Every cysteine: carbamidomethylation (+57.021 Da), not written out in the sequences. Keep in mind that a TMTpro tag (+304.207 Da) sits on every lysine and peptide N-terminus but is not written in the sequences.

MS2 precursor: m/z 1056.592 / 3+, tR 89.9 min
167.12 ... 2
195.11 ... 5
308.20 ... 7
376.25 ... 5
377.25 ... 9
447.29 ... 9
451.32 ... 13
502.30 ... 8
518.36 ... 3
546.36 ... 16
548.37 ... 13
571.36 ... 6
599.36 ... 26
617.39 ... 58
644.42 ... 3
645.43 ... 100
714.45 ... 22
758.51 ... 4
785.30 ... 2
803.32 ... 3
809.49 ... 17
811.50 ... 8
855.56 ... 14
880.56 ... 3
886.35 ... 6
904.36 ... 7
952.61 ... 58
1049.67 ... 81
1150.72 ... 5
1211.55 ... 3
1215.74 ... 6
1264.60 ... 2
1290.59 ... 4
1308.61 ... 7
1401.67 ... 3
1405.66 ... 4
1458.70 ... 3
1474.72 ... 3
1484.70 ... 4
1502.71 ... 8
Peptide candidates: {"AAVAPPPPPLPGSSNSGSETPPPLPPK": "confident, 99%"}
Molecular formula: C132[13C]14H233N31[15N]4O42
Calculated mass: 3166.7523 Da
Bond coverage: 15 of 26
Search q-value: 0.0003
Protein match: WAS/WASL-interacting protein family member 3 (Wipf3, Q9Z0G8)
Residues: 321-347
Precursor neutral mass: 3166.754 Da
Fragment matches: 167.12 is int(PP-CO), 195.11 is int(PP), 308.20 is int(PPL), 376.25 is b1+, 447.29 is b2+, 451.32 is y1+, 502.30 is int(PPPPL), 518.36 is a3+, 546.36 is b3+, 548.37 is y2+, 599.36 is int(PPPPPL), 617.39 is b4+, 645.43 is y3+, 714.45 is b5+, 758.51 is y4+, 811.50 is b6+, 855.56 is y5+, 952.61 is y6+, 1049.67 is y7+, 1150.72 is y8+, 1215.74 is b10+

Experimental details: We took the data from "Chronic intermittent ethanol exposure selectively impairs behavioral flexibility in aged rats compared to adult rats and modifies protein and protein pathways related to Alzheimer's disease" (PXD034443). Species of origin: Rattus norvegicus. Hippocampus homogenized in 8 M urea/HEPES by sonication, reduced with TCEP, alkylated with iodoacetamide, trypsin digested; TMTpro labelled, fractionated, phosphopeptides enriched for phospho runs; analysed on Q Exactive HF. The digest was prepared with trypsin. Mass spectrometer: Q Exactive HF.